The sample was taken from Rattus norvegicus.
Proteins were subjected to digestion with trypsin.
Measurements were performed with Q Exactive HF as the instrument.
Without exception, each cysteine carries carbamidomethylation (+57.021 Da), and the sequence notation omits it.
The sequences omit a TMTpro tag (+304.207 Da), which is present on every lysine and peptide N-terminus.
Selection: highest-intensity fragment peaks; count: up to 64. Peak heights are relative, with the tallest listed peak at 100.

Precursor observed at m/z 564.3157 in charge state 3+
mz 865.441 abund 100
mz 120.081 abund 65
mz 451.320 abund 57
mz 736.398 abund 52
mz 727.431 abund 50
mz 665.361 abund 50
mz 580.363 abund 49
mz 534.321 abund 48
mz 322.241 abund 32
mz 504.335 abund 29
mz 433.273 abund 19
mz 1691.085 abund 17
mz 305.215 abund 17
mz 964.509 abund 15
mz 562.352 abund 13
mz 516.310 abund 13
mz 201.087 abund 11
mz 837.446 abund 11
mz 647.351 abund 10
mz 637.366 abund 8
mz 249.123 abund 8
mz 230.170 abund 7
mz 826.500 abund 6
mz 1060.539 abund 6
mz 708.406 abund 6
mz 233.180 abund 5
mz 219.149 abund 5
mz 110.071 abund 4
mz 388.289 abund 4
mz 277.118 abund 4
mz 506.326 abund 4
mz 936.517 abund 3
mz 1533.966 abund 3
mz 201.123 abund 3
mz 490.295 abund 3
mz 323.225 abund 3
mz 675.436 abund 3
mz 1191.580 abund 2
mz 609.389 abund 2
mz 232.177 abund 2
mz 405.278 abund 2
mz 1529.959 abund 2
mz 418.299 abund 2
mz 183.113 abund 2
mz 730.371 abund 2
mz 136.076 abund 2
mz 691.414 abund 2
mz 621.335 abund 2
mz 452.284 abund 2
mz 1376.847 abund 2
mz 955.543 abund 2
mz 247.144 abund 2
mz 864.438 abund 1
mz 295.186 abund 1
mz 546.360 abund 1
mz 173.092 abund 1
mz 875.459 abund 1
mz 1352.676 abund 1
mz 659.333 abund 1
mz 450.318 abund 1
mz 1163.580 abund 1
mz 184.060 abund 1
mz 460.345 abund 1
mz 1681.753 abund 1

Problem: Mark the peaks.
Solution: {"451.320": "y1", "580.363": "y2", "727.431": "y3", "826.500": "y4", "955.543": "y5", "433.273": "b1", "534.321": "b2", "665.361": "b3", "736.398": "b4", "865.441": "b5", "964.509": "b6", "562.352": "y2-H2O", "516.310": "b2-H2O", "647.351": "b3-H2O", "405.278": "a1", "506.326": "a2", "637.366": "a3", "708.406": "a4", "837.446": "a5", "936.517": "a6", "173.092": "internal-AE-CO", "201.087": "internal-AE", "219.149": "internal-VF-CO", "247.144": "internal-VF", "249.123": "internal-FE-CO", "277.118": "internal-FE", "120.081": "imm. F", "305.215": "tag ion"}

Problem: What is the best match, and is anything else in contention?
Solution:
#1 QTMAEVFEK	99%

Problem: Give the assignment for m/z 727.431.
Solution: The annotation at m/z 727.431 is y3, which stands for the last 3 residues (FEK), charge 1+.

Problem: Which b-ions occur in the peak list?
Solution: b1, b2, b3, b4, b5 and b6.

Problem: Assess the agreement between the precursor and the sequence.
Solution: Calculated m/z: 564.3158; error: -0.2 ppm.

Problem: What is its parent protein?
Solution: SEC63 homolog, protein translocation regulator (Sec63, A0A8I5ZYJ9), residues 477 to 485.